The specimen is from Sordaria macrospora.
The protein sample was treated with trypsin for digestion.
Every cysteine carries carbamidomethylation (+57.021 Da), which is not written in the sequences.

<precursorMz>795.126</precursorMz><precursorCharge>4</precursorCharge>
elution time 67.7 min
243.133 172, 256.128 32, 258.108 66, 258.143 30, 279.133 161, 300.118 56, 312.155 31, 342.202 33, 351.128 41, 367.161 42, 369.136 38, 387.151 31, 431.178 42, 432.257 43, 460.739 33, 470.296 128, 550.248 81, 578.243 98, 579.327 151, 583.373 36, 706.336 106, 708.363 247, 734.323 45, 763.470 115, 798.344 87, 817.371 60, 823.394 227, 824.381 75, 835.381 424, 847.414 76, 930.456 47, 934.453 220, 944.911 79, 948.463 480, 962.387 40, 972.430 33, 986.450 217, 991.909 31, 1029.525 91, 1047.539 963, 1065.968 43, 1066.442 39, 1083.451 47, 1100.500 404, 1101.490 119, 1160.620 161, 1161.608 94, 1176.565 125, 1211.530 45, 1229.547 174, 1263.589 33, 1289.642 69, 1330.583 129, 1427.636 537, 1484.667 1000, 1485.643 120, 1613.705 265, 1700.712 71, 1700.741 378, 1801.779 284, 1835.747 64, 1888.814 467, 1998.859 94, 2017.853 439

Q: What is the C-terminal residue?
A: Lysine, symbol K.

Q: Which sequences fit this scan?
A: LSDDFKEIVIESTSEGPTENYDEFREK, 99%

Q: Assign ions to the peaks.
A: 432.257 is y3; 579.327 is y4; 708.363 is y5; 823.394 is y6; 986.450 is y7; 1100.500 is y8; 1229.547 is y9; 1330.583 is y10; 1427.636 is y11; 1484.667 is y12; 1613.705 is y13; 1700.741 is y14; 1801.779 is y15; 1888.814 is y16; 944.911 is y16++; 2017.853 is y17; 1065.968 is y18++; 431.178 is b4; 578.243 is b5; 706.336 is b6; 835.381 is b7; 948.463 is b8; 1047.539 is b9; 1160.620 is b10; 1289.642 is b11; 847.414 is b15++; 258.143 is y2-H2O; 1211.530 is y9-H2O; 734.323 is y12-NH3++; 798.344 is y13-H2O++; 817.371 is b7-H2O; 930.456 is b8-H2O; 1029.525 is b9-H2O; 550.248 is a5; 243.133 is int EI; 256.128 is int GPT; 342.202 is int EIV; 470.296 is int KEIV

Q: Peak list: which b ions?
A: b4, b5, b6, b7, b8, b9, b10, b11 and b15.

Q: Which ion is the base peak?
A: m/z 1484.667 = y12; the last 12 residues (GPTENYDEFREK), charge 1+.